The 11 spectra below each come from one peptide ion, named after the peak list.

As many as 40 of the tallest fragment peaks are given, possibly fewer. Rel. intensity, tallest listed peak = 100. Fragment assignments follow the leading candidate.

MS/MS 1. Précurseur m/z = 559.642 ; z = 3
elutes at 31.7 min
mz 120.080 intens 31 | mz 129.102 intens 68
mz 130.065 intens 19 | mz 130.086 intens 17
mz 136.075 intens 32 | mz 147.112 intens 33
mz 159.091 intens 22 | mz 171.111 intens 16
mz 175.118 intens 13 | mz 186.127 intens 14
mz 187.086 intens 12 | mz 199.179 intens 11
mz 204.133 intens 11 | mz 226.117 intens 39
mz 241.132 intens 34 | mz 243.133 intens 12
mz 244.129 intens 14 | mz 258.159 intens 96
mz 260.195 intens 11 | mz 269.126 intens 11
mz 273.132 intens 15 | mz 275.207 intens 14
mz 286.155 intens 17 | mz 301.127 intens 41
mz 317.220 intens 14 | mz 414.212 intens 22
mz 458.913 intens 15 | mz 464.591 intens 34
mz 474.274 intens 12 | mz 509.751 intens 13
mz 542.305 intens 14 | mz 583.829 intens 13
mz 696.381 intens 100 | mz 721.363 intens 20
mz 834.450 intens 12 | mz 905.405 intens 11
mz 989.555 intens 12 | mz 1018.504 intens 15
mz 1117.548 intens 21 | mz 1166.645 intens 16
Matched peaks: y_1-H2O at 129.10, y_1-NH3 at 130.09, y_1 at 147.11, Imm-W at 159.09, a_2 at 258.16, y_2 at 275.21, b_2 at 286.16, y_12^3 at 464.59, y_10^2 at 583.83, y_12^2 at 696.38, y_10 at 1166.65
Proposed peptides:
* WVPQLADHNEIVKK | very likely, 90%
PTMs: none
Elemental formula: C77H121N21O21
Explained intensity: 46%
Order not shown by the fragments: W1-V2, P3-Q4, L5-V12

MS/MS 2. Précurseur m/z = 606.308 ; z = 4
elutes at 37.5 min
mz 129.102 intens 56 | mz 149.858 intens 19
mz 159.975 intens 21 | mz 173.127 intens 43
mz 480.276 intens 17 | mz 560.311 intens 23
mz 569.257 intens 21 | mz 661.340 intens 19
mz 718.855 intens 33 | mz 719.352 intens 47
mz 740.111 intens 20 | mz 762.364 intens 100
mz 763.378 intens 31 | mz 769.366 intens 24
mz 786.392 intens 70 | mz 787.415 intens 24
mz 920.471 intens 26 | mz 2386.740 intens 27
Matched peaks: y_1-H2O at 129.10, a_2 at 173.13, y_10^2 at 560.31, y_12^2 at 661.34, y_13^2 at 718.86, y_13^2 13C at 719.35, y_14^2 at 762.36, b_7-NH3 at 769.37, b_7 at 786.39, y_8 at 920.47
Proposed peptides:
* SLKDVENLSDSDKAGC(+57.02)LLQTTK | very likely, 90%
PTMs: carbamidomethylation on C16
Elemental formula: C100H172N28O39S
Explained intensity: 71%
Order not shown by the fragments: S1-N7, S11-D12, K13-A14, G15-K22

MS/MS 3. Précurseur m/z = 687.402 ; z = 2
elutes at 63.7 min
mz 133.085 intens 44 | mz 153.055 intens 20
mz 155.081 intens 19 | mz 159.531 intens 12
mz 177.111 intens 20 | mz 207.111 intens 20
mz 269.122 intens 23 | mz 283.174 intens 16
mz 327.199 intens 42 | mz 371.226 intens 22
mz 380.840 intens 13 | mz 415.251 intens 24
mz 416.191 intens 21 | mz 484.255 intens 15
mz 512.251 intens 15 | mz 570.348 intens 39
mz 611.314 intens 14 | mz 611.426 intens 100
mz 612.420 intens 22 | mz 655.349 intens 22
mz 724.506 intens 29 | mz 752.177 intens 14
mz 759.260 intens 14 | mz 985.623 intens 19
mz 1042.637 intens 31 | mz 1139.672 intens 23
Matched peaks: a_2 at 207.11, int PGN at 269.12, int PGNF at 416.19, y_10^2 at 570.35, y_5 at 611.43, y_6 at 724.51, y_8 at 985.62, y_9 at 1042.64, y_10 at 1139.67
Proposed peptides:
* AYPGNFLPLILR | very likely, 90%
PTMs: none
Elemental formula: C67H104N16O15
Explained intensity: 47%
Order not shown by the fragments: A1-Y2, N5-F6, P8-R12

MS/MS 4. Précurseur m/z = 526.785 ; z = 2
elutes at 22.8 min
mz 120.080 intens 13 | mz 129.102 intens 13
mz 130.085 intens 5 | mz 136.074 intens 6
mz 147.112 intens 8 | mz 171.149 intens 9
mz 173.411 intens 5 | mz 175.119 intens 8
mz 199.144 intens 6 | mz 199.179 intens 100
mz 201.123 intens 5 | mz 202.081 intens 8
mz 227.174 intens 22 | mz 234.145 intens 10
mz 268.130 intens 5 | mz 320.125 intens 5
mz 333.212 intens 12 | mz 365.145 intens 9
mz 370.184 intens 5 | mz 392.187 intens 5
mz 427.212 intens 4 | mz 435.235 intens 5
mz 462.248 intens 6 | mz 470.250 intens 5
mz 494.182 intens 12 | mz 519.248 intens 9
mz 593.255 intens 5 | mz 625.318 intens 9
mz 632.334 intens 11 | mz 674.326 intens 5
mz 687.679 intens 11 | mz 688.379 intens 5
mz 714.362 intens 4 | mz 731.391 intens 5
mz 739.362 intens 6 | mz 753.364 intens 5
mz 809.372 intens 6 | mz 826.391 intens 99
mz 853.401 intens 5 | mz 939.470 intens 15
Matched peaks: y_1-H2O at 129.10, y_1-NH3 at 130.09, Imm-Y at 136.07, y_1 at 147.11, a_2 at 199.18, int IS at 201.12, int SN at 202.08, b_2 at 227.17, y_2 at 234.15, y_3 at 333.21, int SNY at 365.15, y_6^2 at 370.18, y_5 at 625.32, y_6 at 739.36, y_7-NH3 at 809.37, y_7 at 826.39, y_8 at 939.47
Proposed peptides:
* LISNYEVSK | near certain, 99%
PTMs: none
Elemental formula: C47H77N11O16
Explained intensity: 69%
Order not shown by the fragments: Y5-E6

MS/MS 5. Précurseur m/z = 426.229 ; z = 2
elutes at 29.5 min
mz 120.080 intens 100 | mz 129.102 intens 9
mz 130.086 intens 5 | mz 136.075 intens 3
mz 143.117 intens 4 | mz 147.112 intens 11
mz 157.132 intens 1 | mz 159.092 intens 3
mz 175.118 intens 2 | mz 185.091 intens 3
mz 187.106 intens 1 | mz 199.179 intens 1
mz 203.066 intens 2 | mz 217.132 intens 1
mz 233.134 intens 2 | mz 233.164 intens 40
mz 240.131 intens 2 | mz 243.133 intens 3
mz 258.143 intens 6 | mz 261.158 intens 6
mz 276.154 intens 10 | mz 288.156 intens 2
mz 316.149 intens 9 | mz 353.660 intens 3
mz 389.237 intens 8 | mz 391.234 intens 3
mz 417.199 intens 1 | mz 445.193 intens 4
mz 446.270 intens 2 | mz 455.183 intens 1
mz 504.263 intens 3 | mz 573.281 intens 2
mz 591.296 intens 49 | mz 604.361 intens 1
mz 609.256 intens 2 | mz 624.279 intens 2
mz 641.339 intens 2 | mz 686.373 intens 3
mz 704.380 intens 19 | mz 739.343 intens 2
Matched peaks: Imm-F at 120.08, y_1-H2O at 129.10, y_1-NH3 at 130.09, y_1 at 147.11, int SD at 203.07, a_2 at 233.16, int LE at 243.13, y_2-H2O at 258.14, b_2 at 261.16, y_2 at 276.15, int LSD at 316.15, y_3 at 389.24, int SDLE at 445.19, y_4 at 504.26, y_5-H2O at 573.28, y_5 at 591.30, y_6-H2O at 686.37, y_6 at 704.38
Proposed peptides:
* FLSDLEK | near certain, 99%
PTMs: none
Elemental formula: C39H62N8O13
Explained intensity: 87%
Order not shown by the fragments: none

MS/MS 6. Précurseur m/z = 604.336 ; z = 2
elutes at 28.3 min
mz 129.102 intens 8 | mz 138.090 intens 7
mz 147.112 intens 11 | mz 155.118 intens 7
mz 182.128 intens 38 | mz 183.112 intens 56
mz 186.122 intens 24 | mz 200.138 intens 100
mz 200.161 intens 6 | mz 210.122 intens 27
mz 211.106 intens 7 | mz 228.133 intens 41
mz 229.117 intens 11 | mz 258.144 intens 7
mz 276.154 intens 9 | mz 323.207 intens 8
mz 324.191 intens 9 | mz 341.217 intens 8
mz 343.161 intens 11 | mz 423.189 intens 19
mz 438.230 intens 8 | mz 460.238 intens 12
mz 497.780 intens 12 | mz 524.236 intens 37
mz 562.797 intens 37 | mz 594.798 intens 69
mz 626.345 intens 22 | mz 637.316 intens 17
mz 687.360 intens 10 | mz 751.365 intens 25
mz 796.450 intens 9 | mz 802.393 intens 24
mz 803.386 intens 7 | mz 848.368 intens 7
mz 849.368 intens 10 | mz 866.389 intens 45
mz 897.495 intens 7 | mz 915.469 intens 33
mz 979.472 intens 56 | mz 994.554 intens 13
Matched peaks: y_1-H2O at 129.10, y_1 at 147.11, a_2 at 186.12, y_10^2 at 497.78, y_6 at 626.35, y_8 at 796.45, y_9 at 897.50, y_10 at 994.55
Proposed peptides:
* NVPTAVPEPVGK | very likely, 90%
PTMs: none
Elemental formula: C54H90N14O17
Explained intensity: 12%
Order not shown by the fragments: N1-V2, A5-V6, P7-G11

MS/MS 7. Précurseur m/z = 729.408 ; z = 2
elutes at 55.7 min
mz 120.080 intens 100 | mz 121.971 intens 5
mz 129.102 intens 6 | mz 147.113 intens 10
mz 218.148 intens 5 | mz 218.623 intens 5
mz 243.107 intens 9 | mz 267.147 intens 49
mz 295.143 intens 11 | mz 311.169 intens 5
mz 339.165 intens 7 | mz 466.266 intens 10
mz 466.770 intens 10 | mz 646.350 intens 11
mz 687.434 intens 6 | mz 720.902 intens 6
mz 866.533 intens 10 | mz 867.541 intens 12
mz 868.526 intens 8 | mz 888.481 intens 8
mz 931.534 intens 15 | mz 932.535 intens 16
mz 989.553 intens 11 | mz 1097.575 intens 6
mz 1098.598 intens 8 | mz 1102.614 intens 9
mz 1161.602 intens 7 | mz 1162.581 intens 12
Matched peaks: y_1-H2O at 129.10, y_1 at 147.11, b_2 at 243.11, b_3-NH3 at 339.17, y_6 at 646.35, y_8 at 888.48, y_10 at 1102.61
Proposed peptides:
* QNILTELPMTIGK | near certain, 99%
PTMs: none
Elemental formula: C64H112N16O20S
Explained intensity: 16%
Order not shown by the fragments: Q1-N2, L4-T5, E6-L7, P8-G12

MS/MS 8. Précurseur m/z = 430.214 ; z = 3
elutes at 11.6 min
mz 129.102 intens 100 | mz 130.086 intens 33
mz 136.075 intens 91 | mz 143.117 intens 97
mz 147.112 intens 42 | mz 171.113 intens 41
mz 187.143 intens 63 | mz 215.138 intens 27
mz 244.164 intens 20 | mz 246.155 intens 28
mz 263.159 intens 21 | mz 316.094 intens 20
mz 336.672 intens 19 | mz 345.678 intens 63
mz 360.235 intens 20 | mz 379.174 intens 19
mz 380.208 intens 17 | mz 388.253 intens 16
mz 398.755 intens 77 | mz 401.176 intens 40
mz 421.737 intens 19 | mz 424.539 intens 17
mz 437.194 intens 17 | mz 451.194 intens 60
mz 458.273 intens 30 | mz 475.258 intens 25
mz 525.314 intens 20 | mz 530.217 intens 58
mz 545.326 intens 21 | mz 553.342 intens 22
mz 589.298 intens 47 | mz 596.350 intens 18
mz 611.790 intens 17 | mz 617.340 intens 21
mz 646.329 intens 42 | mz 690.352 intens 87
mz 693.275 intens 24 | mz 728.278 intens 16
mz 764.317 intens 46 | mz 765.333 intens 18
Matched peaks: y_1-H2O at 129.10, y_1-NH3 at 130.09, Imm-Y at 136.08, y_1 at 147.11, y_4^2 at 263.16, y_6^2 at 380.21, y_3 at 388.25, b_3 at 401.18, p-NH3^3 at 424.54, b_7^2 at 451.19, y_4 at 525.31, b_4 at 530.22, y_5 at 596.35, b_5 at 693.28, b_6 at 764.32
Proposed peptides:
* RDEEYAHLQK | near certain, 99%
PTMs: none
Elemental formula: C55H85N17O19
Explained intensity: 41%
Order not shown by the fragments: R1-E3, L8-Q9

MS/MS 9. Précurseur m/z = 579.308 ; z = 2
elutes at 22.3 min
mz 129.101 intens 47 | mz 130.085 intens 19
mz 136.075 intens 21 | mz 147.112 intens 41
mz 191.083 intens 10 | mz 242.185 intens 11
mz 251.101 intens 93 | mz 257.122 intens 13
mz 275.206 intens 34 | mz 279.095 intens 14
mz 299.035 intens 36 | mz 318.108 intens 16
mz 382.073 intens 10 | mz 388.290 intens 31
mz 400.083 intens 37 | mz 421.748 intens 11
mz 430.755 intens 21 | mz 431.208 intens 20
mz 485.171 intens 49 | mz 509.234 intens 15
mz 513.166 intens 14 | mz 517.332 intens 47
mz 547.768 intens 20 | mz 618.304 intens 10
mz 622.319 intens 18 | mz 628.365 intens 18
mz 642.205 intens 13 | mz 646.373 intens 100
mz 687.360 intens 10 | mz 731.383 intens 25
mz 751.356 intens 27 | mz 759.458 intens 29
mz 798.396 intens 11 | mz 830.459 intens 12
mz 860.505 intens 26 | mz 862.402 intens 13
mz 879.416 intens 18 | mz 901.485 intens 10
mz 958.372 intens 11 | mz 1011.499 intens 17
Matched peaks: b_3 at 257.12, y_5 at 618.30, y_6 at 731.38, y_7 at 830.46, y_8 at 901.49
Proposed peptides:
* AGQAVIVC(+57.02)PSR | very likely, 90%
PTMs: carbamidomethylation on C8
Elemental formula: C48H84N16O15S
Explained intensity: 7%
Order not shown by the fragments: A1-Q3, V7-R11

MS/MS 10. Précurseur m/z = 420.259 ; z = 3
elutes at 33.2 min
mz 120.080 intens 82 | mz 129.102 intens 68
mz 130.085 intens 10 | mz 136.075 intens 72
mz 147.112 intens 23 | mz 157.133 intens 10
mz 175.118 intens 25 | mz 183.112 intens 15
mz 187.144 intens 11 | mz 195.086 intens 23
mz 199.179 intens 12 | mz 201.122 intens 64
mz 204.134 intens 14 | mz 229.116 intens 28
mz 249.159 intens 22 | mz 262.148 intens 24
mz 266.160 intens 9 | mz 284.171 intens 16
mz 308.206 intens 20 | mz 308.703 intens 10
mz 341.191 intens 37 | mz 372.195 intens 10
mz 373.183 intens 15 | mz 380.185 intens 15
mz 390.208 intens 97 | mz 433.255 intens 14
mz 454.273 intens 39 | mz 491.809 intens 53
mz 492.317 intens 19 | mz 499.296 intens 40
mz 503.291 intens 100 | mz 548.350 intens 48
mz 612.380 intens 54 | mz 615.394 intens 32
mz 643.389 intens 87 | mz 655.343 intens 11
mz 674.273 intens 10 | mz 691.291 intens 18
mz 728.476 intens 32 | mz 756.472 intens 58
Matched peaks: Imm-Y at 136.08, y_1 at 175.12, a_2 at 249.16, y_2 at 262.15, y_3-H2O at 372.20, y_3-NH3 at 373.18, y_3 at 390.21, b_3 at 433.26, y_8^2 at 491.81, y_4 at 503.29, y_9^2 at 548.35, a_5 at 615.39, b_5 at 643.39, a_6 at 728.48, b_6 at 756.47
Proposed peptides:
* YIRPLIIQSR | near certain, 99%
PTMs: none
Elemental formula: C58H99N17O14
Explained intensity: 51%
Order not shown by the fragments: P4-L5

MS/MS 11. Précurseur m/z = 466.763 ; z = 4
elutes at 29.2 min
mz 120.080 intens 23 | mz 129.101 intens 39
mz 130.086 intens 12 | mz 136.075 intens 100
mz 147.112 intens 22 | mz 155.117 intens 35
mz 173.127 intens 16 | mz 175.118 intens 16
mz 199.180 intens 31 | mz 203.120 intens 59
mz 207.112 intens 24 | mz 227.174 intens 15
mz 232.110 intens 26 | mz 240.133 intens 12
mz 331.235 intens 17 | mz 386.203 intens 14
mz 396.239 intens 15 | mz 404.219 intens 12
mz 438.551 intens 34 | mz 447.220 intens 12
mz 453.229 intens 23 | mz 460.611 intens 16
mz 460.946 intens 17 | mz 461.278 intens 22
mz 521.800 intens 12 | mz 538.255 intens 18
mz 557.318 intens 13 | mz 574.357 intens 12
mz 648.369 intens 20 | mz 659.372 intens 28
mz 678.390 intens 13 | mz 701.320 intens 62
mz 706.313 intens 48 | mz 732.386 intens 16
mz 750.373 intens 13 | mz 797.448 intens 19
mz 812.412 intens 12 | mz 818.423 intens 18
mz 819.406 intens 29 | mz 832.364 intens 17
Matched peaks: y_1-H2O at 129.10, y_1-NH3 at 130.09, y_1 at 147.11, y_3-H2O at 386.20, b_7^2 at 396.24, b_6 at 678.39, y_7 at 732.39
Proposed peptides:
* KAHLVEIQVNGGTIEQK | very likely, 90%
PTMs: none
Elemental formula: C81H138N24O26
Explained intensity: 14%
Order not shown by the fragments: K1-E6, Q8-N10, G11-Q16

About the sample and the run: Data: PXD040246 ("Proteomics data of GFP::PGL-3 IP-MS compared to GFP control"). The sample originates from Caenorhabditis elegans. The sample: material: embryos; treatment: heat stress (26 °C); extract: GFP-Trap immunoprecipitation. Protein digestion was performed with trypsin. Instrument used: Orbitrap Exploris 480. Fragmentation used: HCD.